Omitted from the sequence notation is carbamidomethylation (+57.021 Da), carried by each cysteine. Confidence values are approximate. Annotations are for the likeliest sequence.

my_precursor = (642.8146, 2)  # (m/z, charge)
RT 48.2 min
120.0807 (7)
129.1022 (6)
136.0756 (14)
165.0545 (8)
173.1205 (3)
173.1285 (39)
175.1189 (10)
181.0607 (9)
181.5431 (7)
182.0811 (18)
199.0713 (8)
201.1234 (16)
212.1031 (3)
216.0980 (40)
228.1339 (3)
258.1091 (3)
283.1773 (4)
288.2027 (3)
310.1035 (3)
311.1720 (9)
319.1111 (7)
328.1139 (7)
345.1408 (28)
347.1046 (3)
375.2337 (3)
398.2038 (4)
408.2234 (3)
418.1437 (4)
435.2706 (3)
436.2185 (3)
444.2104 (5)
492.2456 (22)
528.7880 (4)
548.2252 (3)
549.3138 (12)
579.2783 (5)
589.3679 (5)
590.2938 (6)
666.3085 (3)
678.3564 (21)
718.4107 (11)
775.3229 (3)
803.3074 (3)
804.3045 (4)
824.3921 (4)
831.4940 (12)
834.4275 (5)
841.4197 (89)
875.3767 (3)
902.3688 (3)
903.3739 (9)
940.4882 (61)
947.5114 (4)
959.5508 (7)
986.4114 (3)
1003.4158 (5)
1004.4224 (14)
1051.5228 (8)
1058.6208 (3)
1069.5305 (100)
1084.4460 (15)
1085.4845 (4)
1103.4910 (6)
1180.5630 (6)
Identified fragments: 120.0807 imm. F; 136.0756 imm. Y; 175.1189 y1; 199.0713 b2-17; 216.0980 b2; 258.1091 int QE; 288.2027 y2; 328.1139 b3-17; 345.1408 b3; 435.2706 y3; 444.2104 b4; 549.3138 y4; 590.2938 y9-18(2+); 678.3564 y5; 824.3921 y6-17; 841.4197 y6; 940.4882 y7; 1051.5228 y8-18; 1069.5305 y8; 1180.5630 y9-17
Ranking:
1) SQEVYENFLR (0.99)
Formula: C57H85N15O19
Monoisotopic mass: 1283.6146 Da
Explained intensity: 59%
Bonds covered: 8 of 9
Organism: Homo sapiens
Order not shown by the fragments: S1-Q2
Apparently also in the isolation window: EPVQLETLSIR (2+), giving 375.2337 y3; 589.3679 y5; 718.4107 y6; 831.4940 y7; 959.5508 y8; 1058.6208 y9

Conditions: Sample: Homo sapiens. Doxycycline and biotin 24 h; nuclear extracts pulled down on streptavidin magnetic beads, eluted in Laemmli buffer, trypsin digested; nanoLC C18 210 min gradient, Orbitrap Fusion Lumos DDA positive mode, CID ion trap MS2. Sample conditions: strain: JVM2; material: nuclear protein extract; genotype: BioID2-SOX11 fusion; treatment: doxycycline 0.1 ug/mL and biotin 50 uM; time: 24 h; extract: streptavidin pull-down of biotinylated proteins. Protease: trypsin. Spectra were recorded on Orbitrap Fusion Lumos using HCD fragmentation.